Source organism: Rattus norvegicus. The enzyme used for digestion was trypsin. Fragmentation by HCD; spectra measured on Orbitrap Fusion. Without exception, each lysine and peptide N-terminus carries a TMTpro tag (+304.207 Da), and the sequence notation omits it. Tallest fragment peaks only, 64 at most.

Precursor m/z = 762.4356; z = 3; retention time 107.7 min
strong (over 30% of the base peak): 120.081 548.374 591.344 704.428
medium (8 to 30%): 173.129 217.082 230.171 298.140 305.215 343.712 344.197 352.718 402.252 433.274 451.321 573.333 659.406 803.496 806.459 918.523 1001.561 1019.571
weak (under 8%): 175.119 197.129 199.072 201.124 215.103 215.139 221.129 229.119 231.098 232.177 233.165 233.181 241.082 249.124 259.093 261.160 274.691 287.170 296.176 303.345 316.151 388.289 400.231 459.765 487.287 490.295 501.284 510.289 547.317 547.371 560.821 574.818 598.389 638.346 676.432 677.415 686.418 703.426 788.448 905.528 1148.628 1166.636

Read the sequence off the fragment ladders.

The precursor has m/z 762.4356 and charge 3+, which gives a neutral mass of 2284.285 Da.

y ladder from the C-terminus, baseline water + proton = 19.018:
y1 451.321: +432.303 = K(+304.21)
y2 548.374: +97.053 = P
y3 677.415: +129.041 = E
y4 806.459: +129.044 = E
y5 905.528: +99.069 = V
Mass difference, last y ion to MH+: 1379.76 = an open gap

Beginning at a proton (1.007), read the b ions from the N-terminus:
b1 433.274: +432.267 = Q with the terminal +304.21
b2 490.295: +57.021 = G
b3 591.344: +101.049 = T
b4 704.428: +113.084 = L/I
b5 803.496: +99.068 = V
b6 918.523: +115.027 = D
b7 1019.571: +101.048 = T
b8 1166.636: +147.065 = F

Across the two ladders, b 1166.636 to the complement of y 905.528: 214.14 = maybe L/I + T; order not shown

Result: QGTLVDTF[214.14]VEEPK, incomplete where a mass is shown. Any L could be I.

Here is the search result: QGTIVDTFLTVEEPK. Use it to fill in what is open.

The gap of 214.14 is LT, calculated 214.132.
Calculated mass 2284.281 Da; observed 2284.285 Da.

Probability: 99%
Peak labels:
imm F: 120.081
internal-TV-CO: 173.129
internal-TI-H2O: 197.129
internal-DT-H2O: 199.072
internal-TV: 201.124
internal-VD: 215.103
internal-TI: 215.139
internal-DT: 217.082
internal-TF-CO: 221.129
internal-VE: 229.119
internal-EE-CO: 231.098
internal-FL-CO: 233.165
internal-EE-H2O: 241.082
internal-TF: 249.124
internal-EE: 259.093
internal-FL: 261.160
y2^2: 274.691
internal-VDT-H2O: 298.140
cleaved tag: 305.215
internal-VDT: 316.151
b1: 433.274
y1: 451.321
b2: 490.295
y2: 548.374
b3-H2O: 573.333
b3: 591.344
y3-H2O: 659.406
a4: 676.432
y3: 677.415
b4-H2O: 686.418
b4: 704.428
y4-H2O: 788.448
b5: 803.496
y4: 806.459
y5: 905.528
b6: 918.523
b7-H2O: 1001.561
b7: 1019.571
b8-H2O: 1148.628
b8: 1166.636